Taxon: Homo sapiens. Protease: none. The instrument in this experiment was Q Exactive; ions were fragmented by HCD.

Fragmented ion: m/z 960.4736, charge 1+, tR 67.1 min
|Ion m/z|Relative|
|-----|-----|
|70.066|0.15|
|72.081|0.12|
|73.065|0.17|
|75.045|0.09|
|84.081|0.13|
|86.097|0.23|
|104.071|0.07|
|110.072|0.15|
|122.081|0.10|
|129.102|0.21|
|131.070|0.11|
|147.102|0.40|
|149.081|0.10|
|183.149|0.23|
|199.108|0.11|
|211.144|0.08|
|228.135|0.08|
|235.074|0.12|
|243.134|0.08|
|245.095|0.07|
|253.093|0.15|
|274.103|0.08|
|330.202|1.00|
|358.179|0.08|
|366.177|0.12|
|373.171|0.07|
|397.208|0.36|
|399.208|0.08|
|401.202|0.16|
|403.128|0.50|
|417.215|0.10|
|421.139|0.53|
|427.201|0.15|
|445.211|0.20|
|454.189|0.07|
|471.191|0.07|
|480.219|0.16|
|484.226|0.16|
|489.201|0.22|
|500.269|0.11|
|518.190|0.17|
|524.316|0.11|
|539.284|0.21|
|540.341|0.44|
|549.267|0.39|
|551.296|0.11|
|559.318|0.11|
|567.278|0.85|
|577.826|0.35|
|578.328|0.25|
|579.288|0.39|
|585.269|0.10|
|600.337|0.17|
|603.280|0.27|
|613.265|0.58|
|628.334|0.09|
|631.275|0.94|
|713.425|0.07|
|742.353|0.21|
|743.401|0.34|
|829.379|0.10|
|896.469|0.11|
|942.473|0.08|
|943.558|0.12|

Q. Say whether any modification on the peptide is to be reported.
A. Yes. To be listed: oxidation on M4.

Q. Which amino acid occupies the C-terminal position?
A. Residue: leucine or isoleucine (L/I).

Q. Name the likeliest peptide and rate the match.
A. GESM[+15.9949]PIPTI - confident, 99%

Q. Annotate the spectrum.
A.
330.202 → y3
631.275 → b6
567.278 → b6-CH4SO
613.265 → b6-H2O
421.139 → b4
403.128 → b4-H2O
540.341 → y5
603.280 → a6
86.097 → imm(L/I)
445.211 → int(SM[+15.9949]PI)
518.190 → b5
70.066 → imm(P)
896.469 → precursor-CH4SO
829.379 → b8
358.179 → int(M[+15.9949]PI)
274.103 → b3
454.189 → b5-CH4SO